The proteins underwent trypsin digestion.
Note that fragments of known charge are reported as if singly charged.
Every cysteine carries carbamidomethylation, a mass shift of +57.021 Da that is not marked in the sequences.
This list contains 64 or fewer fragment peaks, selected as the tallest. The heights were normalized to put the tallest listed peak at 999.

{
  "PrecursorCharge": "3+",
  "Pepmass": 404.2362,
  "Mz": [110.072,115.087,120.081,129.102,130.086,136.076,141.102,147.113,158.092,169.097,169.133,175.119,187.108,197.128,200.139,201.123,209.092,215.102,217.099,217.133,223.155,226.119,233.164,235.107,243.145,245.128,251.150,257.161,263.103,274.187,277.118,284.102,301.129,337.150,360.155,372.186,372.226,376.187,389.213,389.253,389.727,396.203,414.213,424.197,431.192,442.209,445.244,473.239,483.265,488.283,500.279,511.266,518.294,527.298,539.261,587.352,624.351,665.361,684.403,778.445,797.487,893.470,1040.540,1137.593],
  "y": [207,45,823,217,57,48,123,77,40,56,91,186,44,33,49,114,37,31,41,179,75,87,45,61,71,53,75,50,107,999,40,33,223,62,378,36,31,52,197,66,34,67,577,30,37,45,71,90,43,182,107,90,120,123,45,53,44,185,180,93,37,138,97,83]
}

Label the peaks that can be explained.
175.119: y(1) +R, 274.187: y(2) +V, 389.213: y(3) +D, 488.283: y(4) +V, 587.352: y(5) +V, 684.403: y(6) +P, 797.487: y(7) +I, 414.213: b(3) +IYH, 527.298: b(4) +I, 624.351: b(5) +P, 158.092: y(1)-NH3, 257.161: y(2)-NH3, 372.186: y(3)-NH3, 396.203: b(3)-H2O, 511.266: YHIP internal, 110.072: immonium H, 136.076: immonium Y

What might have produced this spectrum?
IYHIPVVDVR (0.99)

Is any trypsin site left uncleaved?
None were missed.

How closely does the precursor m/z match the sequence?
theoretical_mz=404.2363; error=-0.2 ppm.

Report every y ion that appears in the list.
y1, y2, y3, y4, y5, y6 and y7.